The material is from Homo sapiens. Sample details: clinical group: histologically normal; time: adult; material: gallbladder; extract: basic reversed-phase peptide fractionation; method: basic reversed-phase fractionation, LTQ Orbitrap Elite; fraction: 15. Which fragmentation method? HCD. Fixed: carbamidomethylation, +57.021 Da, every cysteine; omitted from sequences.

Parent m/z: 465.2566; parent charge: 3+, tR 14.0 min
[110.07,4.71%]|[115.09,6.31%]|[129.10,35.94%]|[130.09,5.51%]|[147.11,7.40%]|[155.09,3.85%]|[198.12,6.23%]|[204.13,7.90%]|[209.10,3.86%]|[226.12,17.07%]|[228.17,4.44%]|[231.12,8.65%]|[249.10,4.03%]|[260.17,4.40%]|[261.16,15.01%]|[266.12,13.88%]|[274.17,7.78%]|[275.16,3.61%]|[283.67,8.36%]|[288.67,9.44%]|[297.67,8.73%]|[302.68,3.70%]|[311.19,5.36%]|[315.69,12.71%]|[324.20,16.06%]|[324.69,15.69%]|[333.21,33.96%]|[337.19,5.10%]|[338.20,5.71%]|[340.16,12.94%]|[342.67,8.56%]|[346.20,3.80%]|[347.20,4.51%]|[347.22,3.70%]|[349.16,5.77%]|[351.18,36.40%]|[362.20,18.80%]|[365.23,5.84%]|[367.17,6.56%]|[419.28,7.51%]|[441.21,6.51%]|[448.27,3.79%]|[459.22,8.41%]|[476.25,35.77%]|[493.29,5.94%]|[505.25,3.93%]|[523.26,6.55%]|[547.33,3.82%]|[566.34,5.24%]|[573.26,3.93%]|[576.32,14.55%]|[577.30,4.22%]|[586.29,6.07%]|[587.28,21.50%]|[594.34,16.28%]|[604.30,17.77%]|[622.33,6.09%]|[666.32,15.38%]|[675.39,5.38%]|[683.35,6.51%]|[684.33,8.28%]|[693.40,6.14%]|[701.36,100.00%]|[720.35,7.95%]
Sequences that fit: {"VKHQTVPQNTGGK": "almost certain, 99%"}
Modified residues: none; Calculated mass: 1392.7474 Da; Error: +0.4 ppm; Explained intensity: 71%; Protein match: Serotransferrin (TF, P02787); Protein positions: 552-564; Species: Homo sapiens; Order taken from the database: V1-K2
What each peak is: y7 at 701.36; y7(2+) at 351.18; y1-H2O at 129.10; y5 at 476.25; y6-NH3 at 587.28; y4 at 362.20; y6 at 604.30; internal PQ at 226.12; b5 at 594.34; y3 at 261.16; b5-H2O at 576.32; internal HQ at 266.12; internal PQN at 340.16; b5-H2O(2+) at 288.67; b5(2+) at 297.67; y7-NH3(2+) at 342.67; y5-NH3 at 459.22; y7-NH3 at 684.33; y2 at 204.13; y1 at 147.11; internal HQT at 367.17; internal PQNT at 441.21; y7-H2O at 683.35; internal PQ-CO at 198.12; b6 at 693.40; y6-H2O at 586.29; b4 at 493.29; b3 at 365.23; internal HQT-H2O at 349.16; b6-H2O(2+) at 338.20; y1-NH3 at 130.09; b6-H2O at 675.39; a5 at 566.34; imm. H at 110.07; b6(2+) at 347.20; b2 at 228.17; b5-NH3 at 577.30; b3-H2O at 347.22